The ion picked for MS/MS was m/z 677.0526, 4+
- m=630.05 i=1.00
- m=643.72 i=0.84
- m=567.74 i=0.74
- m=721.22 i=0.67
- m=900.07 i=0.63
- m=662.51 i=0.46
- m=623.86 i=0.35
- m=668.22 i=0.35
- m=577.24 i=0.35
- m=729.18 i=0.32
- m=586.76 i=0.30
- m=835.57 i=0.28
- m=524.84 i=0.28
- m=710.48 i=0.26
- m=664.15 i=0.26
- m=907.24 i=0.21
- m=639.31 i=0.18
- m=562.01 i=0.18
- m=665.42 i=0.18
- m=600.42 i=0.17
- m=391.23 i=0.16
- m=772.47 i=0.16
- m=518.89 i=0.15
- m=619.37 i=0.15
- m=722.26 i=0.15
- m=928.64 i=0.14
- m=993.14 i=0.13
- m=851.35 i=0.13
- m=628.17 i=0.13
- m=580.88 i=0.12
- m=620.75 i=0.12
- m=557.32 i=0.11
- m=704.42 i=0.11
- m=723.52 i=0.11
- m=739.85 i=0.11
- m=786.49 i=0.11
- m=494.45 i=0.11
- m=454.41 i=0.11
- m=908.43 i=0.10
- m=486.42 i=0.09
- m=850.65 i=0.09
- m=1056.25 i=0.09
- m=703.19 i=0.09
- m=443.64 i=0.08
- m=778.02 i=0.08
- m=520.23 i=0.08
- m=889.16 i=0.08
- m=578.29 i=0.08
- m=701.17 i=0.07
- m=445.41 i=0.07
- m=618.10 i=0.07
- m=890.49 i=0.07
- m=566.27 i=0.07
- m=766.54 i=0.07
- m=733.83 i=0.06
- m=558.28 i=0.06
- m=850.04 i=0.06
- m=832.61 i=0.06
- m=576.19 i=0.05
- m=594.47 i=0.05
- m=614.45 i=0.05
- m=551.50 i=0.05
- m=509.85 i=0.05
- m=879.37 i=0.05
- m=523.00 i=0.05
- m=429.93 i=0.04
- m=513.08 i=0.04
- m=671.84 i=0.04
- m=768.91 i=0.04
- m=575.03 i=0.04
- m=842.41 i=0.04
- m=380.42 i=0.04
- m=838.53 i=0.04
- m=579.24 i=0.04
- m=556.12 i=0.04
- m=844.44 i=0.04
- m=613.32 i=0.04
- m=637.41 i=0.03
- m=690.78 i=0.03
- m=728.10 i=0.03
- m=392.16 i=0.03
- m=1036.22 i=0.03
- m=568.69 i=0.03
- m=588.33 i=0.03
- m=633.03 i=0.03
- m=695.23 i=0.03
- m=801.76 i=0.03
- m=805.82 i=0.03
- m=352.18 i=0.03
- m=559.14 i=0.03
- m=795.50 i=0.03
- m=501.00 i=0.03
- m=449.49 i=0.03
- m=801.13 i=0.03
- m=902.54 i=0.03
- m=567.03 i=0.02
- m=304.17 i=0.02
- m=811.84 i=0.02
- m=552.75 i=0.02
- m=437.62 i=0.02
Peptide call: (tmt)-K(tmt)GDVEGSQS(ph)QDEGEGSGESER 75%; (tmt)-K(tmt)GDVEGS(ph)QSQDEGEGSGESER 20%
These differ only in where the modification sits.
Protein: Structural maintenance of chromosomes protein 3 (SMC3, Q9UQE7)
Position in protein: 1059-1079
Organism: Homo sapiens
Precursor neutral mass: 2704.181 Da
Fragment annotation (first sequence):
y2+	304.17
y3+	391.23
y3+ isotope	392.16
b5++	494.45
y10++	518.89
y4+	520.23
y11++	576.19
y5+	577.24
y5+ isotope	578.29
y6+	664.15
y7-H2O+	703.19
y7+	721.22
y7+ isotope	722.26
b10-H3PO4++	729.18
b10++	778.02
b11-H3PO4++	786.49
b11++	835.57
b13-H3PO4++	879.37
b12++	900.07
y9+	907.24
y9+ isotope	908.43
b13++	928.64
b14++	993.14
y10+	1036.22

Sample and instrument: Sample source (organism): Homo sapiens. Recorded for this sample: strain: HEK293T; material: cells; extract: phosphopeptide enrichment (Fe-NTA); fraction: 1. Enzyme used for proteolysis: trypsin. Instrument and fragmentation method: Orbitrap Fusion Lumos, CID. Expect fragment mass errors of up to 0.5 m/z.